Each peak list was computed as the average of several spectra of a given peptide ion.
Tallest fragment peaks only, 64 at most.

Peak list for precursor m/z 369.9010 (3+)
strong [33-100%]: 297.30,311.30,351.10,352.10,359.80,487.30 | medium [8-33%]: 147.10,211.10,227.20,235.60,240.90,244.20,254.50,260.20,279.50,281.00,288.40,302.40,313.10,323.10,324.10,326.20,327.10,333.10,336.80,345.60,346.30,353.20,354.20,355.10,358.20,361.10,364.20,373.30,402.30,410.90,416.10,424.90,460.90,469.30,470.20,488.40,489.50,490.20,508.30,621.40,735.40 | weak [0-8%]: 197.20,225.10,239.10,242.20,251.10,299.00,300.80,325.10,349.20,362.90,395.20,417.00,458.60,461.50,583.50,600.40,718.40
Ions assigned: y1 +K 147.10, y2 +I 260.20, y3 +L 373.30, y4 +N 487.30, y5 +L 600.40, y5 2+ 300.80, y9 3+ 351.10, b4 2+ 211.10, b5 +S 508.30, b6 +L 621.40, b6 2+ 311.30, b7 +N 735.40, b8 2+ +L 424.90, y2-H2O 242.20, b7-NH3 718.40, y8 2+ or y4-H2O 469.30, precursor-H2O 3+ 364.20, y4 isotope 488.40
Ranked matches: {"GIHISLNLIK": "almost certain, 99%"}
Calculated mass: 1106.6812 Da | Explained intensity: 37% | From protein: Small ribosomal subunit protein uS3m (var1, P21547) | Residues the ladder does not order: I2-I4

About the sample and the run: The sample under study is from Schizosaccharomyces pombe. Precursors were fragmented using CID. Expect fragment mass errors of up to 0.5 m/z.